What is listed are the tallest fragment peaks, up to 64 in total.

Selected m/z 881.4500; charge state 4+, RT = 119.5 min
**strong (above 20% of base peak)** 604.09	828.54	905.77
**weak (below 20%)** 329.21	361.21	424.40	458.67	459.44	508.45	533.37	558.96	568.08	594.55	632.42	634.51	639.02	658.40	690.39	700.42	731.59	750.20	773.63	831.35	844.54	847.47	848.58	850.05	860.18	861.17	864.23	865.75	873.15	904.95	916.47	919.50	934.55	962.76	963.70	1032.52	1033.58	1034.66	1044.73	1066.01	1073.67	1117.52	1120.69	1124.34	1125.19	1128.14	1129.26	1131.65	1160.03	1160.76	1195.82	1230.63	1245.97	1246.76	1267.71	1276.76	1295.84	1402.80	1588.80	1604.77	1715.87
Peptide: [+229.1629]-VPC[+57.0215]NFSVTAAC[+57.0215]YDPSK[+229.1629]PQTQM[+15.9949]QLIHR
How sure: high
Modifications: a TMT 6/10/11-plex tag on the N-terminus, carbamidomethylation on C3, carbamidomethylation on C11, a TMT 6/10/11-plex tag on K16 and oxidation on M21
Formula: C147[13C]8H246N40[15N]2O45S3
Precursor error: +2.4 ppm
Explained intensity: 25%
Bond coverage: 10 of 25
Organism: Homo sapiens
Observed mass: 3521.771 Da
Stretches of unproven order: P2-N4, T8-A9, C11-Y12, P14-K16, P17-R26
Labelled peaks: y13+++ = 604.09; y16++ = 1124.34; y17++ = 1160.03; y15-H2O+++ = 690.39; y14++ = 962.76; y19++ = 1245.97; b5 = 847.47; b4 = 700.42; y13++ = 904.95; y10++ = 634.51; b10 = 1276.76; b6 = 934.55; b6-H2O = 916.47; b8-NH3 = 1117.52; b5 isotope = 848.58; y10 = 1267.71; b1 = 329.21

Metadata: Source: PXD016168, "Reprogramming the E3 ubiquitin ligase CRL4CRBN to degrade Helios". The sample under study is from Homo sapiens. Recorded for this sample: run type: fraction series; strain: Jurkat; material: cells; health: T-cell acute lymphoblastic leukemia cell line; time: 4 hours; tmt channels: vehicle (DMSO) x3, ALV1 1 µM, ALV2 1 µM; fraction: 13. Digestion of the proteins employed trypsin. Mass spectrometer Orbitrap Fusion Lumos, fragmentation CID. MS2 resolution: low (0.5 m/z tolerance).